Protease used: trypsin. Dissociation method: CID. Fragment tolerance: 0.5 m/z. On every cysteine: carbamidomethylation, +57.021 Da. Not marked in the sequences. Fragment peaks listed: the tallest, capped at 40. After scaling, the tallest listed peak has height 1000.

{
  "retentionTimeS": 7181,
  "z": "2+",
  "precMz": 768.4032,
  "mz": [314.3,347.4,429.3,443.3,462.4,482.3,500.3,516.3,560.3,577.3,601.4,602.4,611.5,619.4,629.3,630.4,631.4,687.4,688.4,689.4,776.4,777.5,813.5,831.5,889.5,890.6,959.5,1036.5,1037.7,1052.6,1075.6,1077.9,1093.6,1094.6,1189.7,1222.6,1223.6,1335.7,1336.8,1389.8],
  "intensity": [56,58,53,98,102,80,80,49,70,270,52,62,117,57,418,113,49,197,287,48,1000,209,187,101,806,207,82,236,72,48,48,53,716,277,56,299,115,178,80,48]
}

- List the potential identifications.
  TVLEGFLAQDDSLK, probability 0.99

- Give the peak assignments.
  314.3: b3+, 347.4: y3+, 443.3: b4+, 462.4: y4+, 482.3: b5-H2O+, 500.3: b5+, 560.3: y5-NH3+, 577.3: y5+, 619.4: a6+, 629.3: b6-H2O+, 630.4: b6-H2O+ isotope, 687.4: y6-H2O+, 688.4: y6-NH3+, 689.4: y6-NH3+ isotope, 776.4: y7+, 777.5: y7+ isotope, 813.5: b8-H2O+, 831.5: b8+, 889.5: y8+, 890.6: y8+ isotope, 959.5: b9+, 1036.5: y9+, 1037.7: y9+ isotope, 1075.6: y10-H2O+, 1093.6: y10+, 1094.6: y10+ isotope, 1189.7: b11+, 1222.6: y11+, 1223.6: y11+ isotope, 1335.7: y12+, 1336.8: y12+ isotope, 1389.8: b13+

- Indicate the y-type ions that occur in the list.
  y3, y4, y5, y7, y8, y9, y10, y11 and y12.

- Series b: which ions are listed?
  b3, b4, b5, b8, b9, b11 and b13.

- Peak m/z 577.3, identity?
  The peak at m/z 577.3 belongs to y5+, i.e. the last 5 residues (DDSLK), charge 1+.